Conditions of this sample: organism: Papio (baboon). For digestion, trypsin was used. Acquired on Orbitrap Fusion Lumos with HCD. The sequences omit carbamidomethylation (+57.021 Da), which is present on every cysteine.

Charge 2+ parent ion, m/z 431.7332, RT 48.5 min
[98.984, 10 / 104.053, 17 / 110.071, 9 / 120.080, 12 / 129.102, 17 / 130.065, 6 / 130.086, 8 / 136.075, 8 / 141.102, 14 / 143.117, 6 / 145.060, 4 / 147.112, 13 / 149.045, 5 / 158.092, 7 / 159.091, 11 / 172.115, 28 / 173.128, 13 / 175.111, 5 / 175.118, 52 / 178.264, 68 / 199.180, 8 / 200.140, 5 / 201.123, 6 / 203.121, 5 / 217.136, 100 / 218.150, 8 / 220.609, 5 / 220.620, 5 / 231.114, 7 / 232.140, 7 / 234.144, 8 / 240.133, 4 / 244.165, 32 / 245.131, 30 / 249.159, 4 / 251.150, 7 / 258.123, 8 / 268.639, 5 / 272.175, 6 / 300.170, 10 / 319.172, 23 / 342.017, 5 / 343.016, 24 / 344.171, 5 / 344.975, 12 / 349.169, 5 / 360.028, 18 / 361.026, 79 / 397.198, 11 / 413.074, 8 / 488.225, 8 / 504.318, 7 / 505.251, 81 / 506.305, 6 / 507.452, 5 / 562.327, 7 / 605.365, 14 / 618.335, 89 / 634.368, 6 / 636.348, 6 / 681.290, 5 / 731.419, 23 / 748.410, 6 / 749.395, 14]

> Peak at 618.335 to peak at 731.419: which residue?
The match is leucine or isoleucine (L/I): gap 113.084, residue mass 113.084.

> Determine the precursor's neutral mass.
It is 861.452 Da, since (m/z − 1.00728) × 2 gives that value.

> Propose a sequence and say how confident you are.
MLIWSGR, very strong, 99%

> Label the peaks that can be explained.
imm M at 104.053, internal-SG at 145.060, y1-17 at 158.092, imm W at 159.091, y1 at 175.118, a2 at 217.136, y2 at 232.140, b2 at 245.131, internal-IW-28 at 272.175, internal-IW at 300.170, y3 at 319.172, y4-17 at 488.225, y4 at 505.251, y5 at 618.335, y6 at 731.419

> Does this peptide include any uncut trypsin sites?
Zero missed sites.

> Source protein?
Protein FAM162A (FAM162A, A0A8I5N7C8, Papio anubis), residues 149 to 155.

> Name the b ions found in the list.
b2.

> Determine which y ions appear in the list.
y1, y2, y3, y4, y5 and y6.